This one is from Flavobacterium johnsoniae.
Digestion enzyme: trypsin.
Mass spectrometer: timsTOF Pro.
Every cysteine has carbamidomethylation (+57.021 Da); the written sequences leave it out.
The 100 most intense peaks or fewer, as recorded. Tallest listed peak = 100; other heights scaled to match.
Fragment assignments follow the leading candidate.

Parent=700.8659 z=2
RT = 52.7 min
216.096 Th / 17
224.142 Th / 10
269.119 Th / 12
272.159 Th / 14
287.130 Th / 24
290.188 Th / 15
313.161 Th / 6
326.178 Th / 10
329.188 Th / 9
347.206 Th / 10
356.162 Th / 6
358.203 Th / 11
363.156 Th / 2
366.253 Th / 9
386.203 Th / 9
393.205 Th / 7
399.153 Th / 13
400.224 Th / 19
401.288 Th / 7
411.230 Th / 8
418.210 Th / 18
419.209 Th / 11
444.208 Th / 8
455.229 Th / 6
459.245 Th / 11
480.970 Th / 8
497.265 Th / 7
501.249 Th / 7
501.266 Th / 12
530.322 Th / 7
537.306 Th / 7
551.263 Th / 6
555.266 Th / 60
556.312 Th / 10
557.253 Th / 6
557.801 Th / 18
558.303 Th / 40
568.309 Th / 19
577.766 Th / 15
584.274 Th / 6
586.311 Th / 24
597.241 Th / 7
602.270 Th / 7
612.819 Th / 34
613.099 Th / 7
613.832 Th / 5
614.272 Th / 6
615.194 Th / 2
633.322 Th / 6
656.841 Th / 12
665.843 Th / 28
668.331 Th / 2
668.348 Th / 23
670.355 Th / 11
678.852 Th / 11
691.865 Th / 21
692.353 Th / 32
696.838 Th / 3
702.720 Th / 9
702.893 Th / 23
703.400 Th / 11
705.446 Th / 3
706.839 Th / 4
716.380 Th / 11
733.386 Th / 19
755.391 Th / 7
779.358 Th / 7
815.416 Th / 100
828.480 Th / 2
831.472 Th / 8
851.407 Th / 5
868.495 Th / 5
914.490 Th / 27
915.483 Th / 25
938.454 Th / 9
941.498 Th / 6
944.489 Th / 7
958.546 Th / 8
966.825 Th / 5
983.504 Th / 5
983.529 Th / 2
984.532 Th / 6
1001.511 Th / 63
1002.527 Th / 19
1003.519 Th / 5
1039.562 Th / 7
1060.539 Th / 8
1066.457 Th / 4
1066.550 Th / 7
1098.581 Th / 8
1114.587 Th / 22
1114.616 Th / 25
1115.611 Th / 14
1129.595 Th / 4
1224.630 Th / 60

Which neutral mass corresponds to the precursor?
Applying (m/z − 1.00728) × 2 yields 1399.717 Da.

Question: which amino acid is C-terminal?
The residue is arginine (R).

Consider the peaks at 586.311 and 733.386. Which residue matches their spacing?
The gap amounts to 147.075; the matching residue is phenylalanine (F) at residue mass 147.068.

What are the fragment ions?
- 418.21: y4
- 555.27: y5
- 668.35: y6
- 815.42: y7
- 914.49: y8
- 1001.51: y9
- 501.27: y9²⁺
- 1114.59: y10
- 557.80: y10²⁺
- 287.13: b3
- 400.22: b4
- 586.31: b6
- 733.39: b7
- 983.53: b9
- 983.50: y9-H2O
- 1224.63: y11-H2O
- 612.82: y11-H2O²⁺
- 656.84: y12-NH3²⁺
- 269.12: b3-H2O
- 568.31: b6-H2O
- 691.87: precursor-H2O²⁺
- 692.35: precursor-NH3²⁺
- 216.10: int(SQ)
- 419.21: y4+i

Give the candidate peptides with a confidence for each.
ASQLSVFLHGEGR
ID confidence: 0.99
Also possible: none found